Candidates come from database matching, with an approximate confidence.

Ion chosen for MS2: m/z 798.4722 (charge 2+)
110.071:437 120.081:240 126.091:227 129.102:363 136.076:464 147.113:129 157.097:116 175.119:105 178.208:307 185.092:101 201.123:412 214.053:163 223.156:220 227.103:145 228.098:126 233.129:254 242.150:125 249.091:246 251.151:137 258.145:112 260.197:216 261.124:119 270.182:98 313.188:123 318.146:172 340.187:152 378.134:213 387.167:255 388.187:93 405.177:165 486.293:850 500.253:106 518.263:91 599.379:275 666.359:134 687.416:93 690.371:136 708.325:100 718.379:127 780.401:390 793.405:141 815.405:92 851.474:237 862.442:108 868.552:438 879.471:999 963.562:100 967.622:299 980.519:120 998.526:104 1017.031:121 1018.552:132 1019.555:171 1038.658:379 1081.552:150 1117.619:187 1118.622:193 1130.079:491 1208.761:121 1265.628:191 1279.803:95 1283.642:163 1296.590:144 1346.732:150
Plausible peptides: no reliable match
Neutral mass: 1594.930 Da

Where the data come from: Source organism: Borreliella burgdorferi. Experimental condition: run type: fraction series; strain: B31-5A4; extract: total proteome, high pH reversed-phase fractionation; fraction: fraction 8.